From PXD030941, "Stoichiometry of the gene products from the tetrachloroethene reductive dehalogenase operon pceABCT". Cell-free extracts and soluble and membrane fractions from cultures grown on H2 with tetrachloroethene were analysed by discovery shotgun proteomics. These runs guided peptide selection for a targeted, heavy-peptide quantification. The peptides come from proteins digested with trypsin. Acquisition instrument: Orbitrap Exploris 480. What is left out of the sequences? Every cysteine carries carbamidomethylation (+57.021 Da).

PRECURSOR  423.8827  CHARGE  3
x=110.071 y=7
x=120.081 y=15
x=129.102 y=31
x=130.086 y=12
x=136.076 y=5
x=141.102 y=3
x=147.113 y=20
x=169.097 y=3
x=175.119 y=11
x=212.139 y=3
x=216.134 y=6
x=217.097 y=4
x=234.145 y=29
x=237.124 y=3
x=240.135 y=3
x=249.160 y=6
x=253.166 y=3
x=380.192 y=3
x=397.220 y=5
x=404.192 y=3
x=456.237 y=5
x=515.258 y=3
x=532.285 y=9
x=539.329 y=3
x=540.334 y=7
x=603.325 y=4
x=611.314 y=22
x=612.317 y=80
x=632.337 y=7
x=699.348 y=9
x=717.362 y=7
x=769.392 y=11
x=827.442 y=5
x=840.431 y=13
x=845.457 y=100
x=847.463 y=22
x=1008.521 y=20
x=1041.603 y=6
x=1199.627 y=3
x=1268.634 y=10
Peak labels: H immonium = 110.071 | F immonium = 120.081 | y1 = 175.119 | y8^2+ = 456.237 | y5 = 632.337 | y6 = 769.392 | y7 = 840.431 | y9 = 1008.521
Peptide call: FNPAAHEEAKR
Confidence: 0.99
Next best: nothing close
Modifications: none | Theoretical neutral mass: 1268.6262 Da | Explained intensity: 17% | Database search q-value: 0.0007 | Precursor neutral mass: 1268.626 Da | Order taken from the database: F1-N2, E7-K10